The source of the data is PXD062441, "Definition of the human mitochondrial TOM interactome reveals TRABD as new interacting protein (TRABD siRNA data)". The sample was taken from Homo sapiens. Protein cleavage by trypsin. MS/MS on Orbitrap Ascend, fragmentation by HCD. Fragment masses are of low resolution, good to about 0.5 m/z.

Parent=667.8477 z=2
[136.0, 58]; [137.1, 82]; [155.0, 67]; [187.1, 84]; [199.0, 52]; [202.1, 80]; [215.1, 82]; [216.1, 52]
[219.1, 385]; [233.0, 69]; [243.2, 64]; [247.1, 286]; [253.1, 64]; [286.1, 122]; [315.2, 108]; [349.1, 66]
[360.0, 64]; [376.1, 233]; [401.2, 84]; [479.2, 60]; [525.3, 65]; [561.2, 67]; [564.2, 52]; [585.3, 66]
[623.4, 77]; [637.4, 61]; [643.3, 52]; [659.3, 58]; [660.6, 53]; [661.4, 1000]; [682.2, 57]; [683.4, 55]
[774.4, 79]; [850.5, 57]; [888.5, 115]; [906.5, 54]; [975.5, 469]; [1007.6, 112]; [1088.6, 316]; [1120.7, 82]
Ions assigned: 136.0 (Imm-Y) | 137.1 (y1-H2O) | 155.0 (y1) | 219.1 (a2) | 247.1 (b2) | 286.1 (y2) | 360.0 (b3) | 401.2 (y3) | 479.2 (y8-H2O 2+) | 561.2 (b5) | 564.2 (y4) | 643.3 (y5-H2O) | 661.4 (y5) | 774.4 (y6) | 888.5 (y7) | 906.5 (a8) | 975.5 (y8) | 1088.6 (y9)
Candidates, best first: {"VFISNIPYDMK[Label:13C(6)15N(2)]": 0.99}
Modified residues: a heavy SILAC label on K11; Elemental formula: C56[13C]6H95N11[15N]2O17S; Precursor mass error: -1.7 ppm; Matched intensity: 67%; Bonds covered: 9 of 10; Neutral mass: 1333.681 Da